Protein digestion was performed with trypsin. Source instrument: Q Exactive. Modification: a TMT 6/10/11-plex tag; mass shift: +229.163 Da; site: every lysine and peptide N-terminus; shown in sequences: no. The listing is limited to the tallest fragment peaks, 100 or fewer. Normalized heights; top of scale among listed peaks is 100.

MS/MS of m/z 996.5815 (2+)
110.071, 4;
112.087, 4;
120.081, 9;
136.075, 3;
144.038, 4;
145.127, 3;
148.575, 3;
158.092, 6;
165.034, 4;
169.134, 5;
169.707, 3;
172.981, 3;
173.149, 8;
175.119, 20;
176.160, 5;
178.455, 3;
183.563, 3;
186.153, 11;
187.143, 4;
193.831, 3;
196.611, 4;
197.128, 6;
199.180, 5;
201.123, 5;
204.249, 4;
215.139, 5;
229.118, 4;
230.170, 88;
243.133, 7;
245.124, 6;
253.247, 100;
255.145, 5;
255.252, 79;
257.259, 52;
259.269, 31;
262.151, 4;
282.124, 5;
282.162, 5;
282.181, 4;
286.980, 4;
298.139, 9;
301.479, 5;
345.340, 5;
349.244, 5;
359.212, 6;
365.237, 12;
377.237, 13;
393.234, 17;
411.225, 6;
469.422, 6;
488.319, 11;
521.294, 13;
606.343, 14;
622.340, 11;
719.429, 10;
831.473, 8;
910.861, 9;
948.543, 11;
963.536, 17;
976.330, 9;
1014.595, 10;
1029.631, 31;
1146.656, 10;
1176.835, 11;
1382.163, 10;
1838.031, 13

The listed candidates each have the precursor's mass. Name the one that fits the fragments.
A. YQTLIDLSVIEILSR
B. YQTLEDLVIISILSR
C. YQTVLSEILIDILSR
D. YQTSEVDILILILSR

Pick A, YQTLIDLSVIEILSR.

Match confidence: 99%
Identified fragments: 112.087 -> imm R-NH3, 136.075 -> imm Y, 158.092 -> y1-NH3, 175.119 -> y1, 230.170 -> whole tag, 245.124 -> y2-NH3, 262.151 -> y2, 365.237 -> a1, 393.234 -> b1, 488.319 -> y4, 521.294 -> b2, 622.340 -> b3, 963.536 -> b6, 1029.631 -> y9